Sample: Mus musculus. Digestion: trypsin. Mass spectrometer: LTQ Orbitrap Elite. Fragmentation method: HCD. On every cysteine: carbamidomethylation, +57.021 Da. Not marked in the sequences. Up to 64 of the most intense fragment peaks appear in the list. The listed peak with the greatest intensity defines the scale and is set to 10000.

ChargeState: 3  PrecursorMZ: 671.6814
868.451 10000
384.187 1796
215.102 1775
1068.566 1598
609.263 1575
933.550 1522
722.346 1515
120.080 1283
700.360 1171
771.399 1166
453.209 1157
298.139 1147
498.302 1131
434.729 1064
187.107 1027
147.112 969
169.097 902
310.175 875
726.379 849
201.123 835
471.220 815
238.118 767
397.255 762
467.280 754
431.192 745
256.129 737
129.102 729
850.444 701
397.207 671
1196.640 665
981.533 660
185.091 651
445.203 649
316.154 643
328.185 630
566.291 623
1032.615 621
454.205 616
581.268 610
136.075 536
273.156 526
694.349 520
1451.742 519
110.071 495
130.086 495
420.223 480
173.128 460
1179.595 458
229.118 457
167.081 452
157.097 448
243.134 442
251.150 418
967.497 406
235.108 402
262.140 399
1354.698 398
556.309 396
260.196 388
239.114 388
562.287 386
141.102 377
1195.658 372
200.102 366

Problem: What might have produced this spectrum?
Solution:
#1 VN[Deamidated]LSFPSAQSLPASDTHLK	98%

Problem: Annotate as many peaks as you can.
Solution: y1 (147.112), y2 (260.196), y3 (397.255), y4 (498.302), y6 (700.360), y7 (771.399), y8 (868.451), y8++ (434.729), y9 (981.533), y10 (1068.566), y13 (1354.698), y14 (1451.742), y14++ (726.379), b2 (215.102), b3 (328.185), b5 (562.287), y1-H2O (129.102), y1-NH3 (130.086), y8-H2O (850.444), y11-NH3 (1179.595), b3-H2O (310.175), b4-H2O (397.207), a2 (187.107), int PA-CO (141.102), int PS-CO (157.097), int PS-H2O (167.081), int PA (169.097), int LS-CO (173.128), int PS (185.091), int AQ (200.102), int LS (201.123), int N[Deamidated]L (229.118), int SF (235.108), int PSA-H2O (238.118), int TH (239.114), int HL (251.150), int PSA (256.129), int PSAQ (384.187), int PSAQS (471.220), int PASDTH (609.263), H immonium (110.071), F immonium (120.080)

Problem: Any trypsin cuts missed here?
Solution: None present.

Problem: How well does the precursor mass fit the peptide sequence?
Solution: That is an error of +0.4 ppm, since the calculated m/z is 671.6811.